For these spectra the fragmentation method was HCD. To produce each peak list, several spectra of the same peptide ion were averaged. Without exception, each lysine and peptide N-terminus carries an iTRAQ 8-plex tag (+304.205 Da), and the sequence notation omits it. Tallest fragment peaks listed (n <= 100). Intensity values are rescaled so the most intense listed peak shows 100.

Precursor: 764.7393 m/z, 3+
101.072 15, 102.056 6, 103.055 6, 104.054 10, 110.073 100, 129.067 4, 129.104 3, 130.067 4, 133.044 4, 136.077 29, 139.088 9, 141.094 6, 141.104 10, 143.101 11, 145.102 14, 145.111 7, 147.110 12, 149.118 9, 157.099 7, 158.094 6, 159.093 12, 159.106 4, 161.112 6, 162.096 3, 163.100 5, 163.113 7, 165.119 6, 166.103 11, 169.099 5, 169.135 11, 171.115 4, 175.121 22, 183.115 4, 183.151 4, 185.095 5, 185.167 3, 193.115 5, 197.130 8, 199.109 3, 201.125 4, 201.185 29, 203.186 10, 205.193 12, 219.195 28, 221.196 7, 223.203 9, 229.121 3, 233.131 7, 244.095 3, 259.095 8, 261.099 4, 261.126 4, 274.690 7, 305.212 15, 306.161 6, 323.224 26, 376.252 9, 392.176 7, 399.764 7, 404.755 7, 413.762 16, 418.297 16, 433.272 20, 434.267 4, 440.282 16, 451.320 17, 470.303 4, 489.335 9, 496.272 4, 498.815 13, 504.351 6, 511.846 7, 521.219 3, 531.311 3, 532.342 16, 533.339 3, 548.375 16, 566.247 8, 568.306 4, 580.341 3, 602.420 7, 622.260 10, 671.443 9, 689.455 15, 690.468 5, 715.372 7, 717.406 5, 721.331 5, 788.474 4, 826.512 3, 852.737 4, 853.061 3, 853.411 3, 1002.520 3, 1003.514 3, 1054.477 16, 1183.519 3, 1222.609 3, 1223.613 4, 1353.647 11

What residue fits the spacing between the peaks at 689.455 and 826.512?
They sit 137.057 apart, and that matches histidine (H) (residue mass 137.059).

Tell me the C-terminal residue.
The residue is arginine (R).

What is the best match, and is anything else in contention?
* IALSHLGLEPYLN[+0.9840]MEMR, very strong

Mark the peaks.
Imm-E 102.056, Imm-M 104.054, Imm-H 110.073, Imm-Y 136.077, y1-NH3 158.094, y1 175.121, cleaved tag 305.212, y2 306.161, b5-H2O++ 404.755, b5++ 413.762, b1 418.297, b6++ 470.303, b2 489.335, b7++ 498.815, y4 566.247, b3 602.420, b4-H2O 671.443, b4 689.455, b4 isotope 690.468, b5 826.512, y8 1054.477, y9 1183.519